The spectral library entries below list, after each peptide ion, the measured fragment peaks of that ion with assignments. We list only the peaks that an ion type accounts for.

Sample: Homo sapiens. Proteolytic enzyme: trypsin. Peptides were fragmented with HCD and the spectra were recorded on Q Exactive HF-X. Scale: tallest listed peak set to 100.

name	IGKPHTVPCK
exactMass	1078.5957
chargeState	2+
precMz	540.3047
mz 84.081 intensity 16 <immonium K-NH3>, mz 86.097 intensity 33 <immonium L/I>, mz 110.071 intensity 4 <immonium H>, mz 129.102 intensity 100 <y1-H2O>, mz 130.086 intensity 9 <y1-NH3>, mz 147.113 intensity 21 <y1>, mz 171.111 intensity 5 <b2>, mz 250.121 intensity 7 <y2>, mz 299.208 intensity 7 <b3>, mz 318.154 intensity 2 <internal PHT-H2O>
mz 336.163 intensity 4 <internal PHT>, mz 342.675 intensity 2 <y6 2+>, mz 347.174 intensity 35 <y3>, mz 382.195 intensity 2 <y7-H2O 2+>, mz 391.205 intensity 14 <y7 2+>, mz 396.258 intensity 2 <b4>, mz 407.237 intensity 2 <b8-NH3 2+>, mz 435.235 intensity 12 <internal PHTV>, mz 446.243 intensity 6 <y4>, mz 455.250 intensity 7 <y8 2+>
mz 458.732 intensity 2 <b9-NH3 2+>, mz 483.764 intensity 13 <y9 2+>, mz 533.315 intensity 2 <b5>, mz 547.284 intensity 5 <y5>, mz 634.359 intensity 2 <b6>, mz 684.338 intensity 4 <y6>, mz 705.436 intensity 2 <a7>, mz 715.431 intensity 2 <b7-H2O>, mz 733.433 intensity 10 <b7>, mz 763.389 intensity 5 <y7-H2O>
mz 781.400 intensity 38 <y7>, mz 933.490 intensity 2 <b9>
Confidence: 99%

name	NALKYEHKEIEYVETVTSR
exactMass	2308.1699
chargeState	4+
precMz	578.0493
mz 175.119 intensity 67 <y1>, mz 186.087 intensity 66 <b2>, mz 262.150 intensity 20 <y2>, mz 299.173 intensity 29 <b3>, mz 363.199 intensity 100 <y3>, mz 462.267 intensity 55 <y4>, mz 557.292 intensity 20 <b9 2+>, mz 563.310 intensity 54 <y5>, mz 674.347 intensity 36 <y6-H2O>, mz 692.361 intensity 88 <y6>
mz 759.882 intensity 57 <b12 2+>, mz 791.414 intensity 18 <y7>, mz 809.416 intensity 20 <b13 2+>
Confidence: 99%

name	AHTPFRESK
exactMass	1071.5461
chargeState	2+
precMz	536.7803
mz 84.081 intensity 8 <immonium K-NH3>, mz 110.072 intensity 17 <immonium H>, mz 112.087 intensity 5 <immonium R-NH3>, mz 129.102 intensity 13 <y1-H2O>, mz 130.086 intensity 3 <y1-NH3>, mz 147.112 intensity 6 <y1>, mz 181.109 intensity 14 <a2>, mz 209.103 intensity 100 <b2>, mz 234.145 intensity 3 <y2>, mz 292.139 intensity 8 <b3-H2O>
mz 310.151 intensity 33 <b3>, mz 423.725 intensity 3 <y7-H2O 2+>, mz 463.727 intensity 7 <b8 2+>, mz 492.255 intensity 11 <y8-H2O 2+>, mz 501.257 intensity 3 <y8 2+>, mz 502.266 intensity 3 <y4-NH3>, mz 527.775 intensity 39 <parent-H2O 2+>, mz 692.357 intensity 2 <b6-H2O>, mz 763.408 intensity 48 <y6>, mz 846.445 intensity 6 <y7-H2O>
mz 864.455 intensity 27 <y7>
Confidence: 99%

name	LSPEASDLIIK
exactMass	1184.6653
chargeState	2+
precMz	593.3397
mz 84.045 intensity 11 <immonium E-H2O>, mz 84.081 intensity 10 <immonium K-NH3>, mz 86.097 intensity 100 <immonium L/I>, mz 102.055 intensity 10 <immonium E>, mz 129.102 intensity 19 <y1-H2O>, mz 130.086 intensity 8 <y1-NH3>, mz 147.113 intensity 18 <y1>, mz 173.128 intensity 13 <a2>, mz 183.112 intensity 2 <b2-H2O>, mz 201.123 intensity 13 <b2>
mz 260.196 intensity 8 <y2>, mz 298.140 intensity 3 <internal PEA>, mz 484.278 intensity 2 <y9-H2O 2+>, mz 486.366 intensity 3 <y4>, mz 493.281 intensity 51 <y9 2+>, mz 613.284 intensity 5 <internal PEASDL>, mz 688.421 intensity 4 <y6>, mz 759.460 intensity 14 <y7>, mz 888.500 intensity 10 <y8>, mz 985.558 intensity 7 <y9>
Confidence: 99%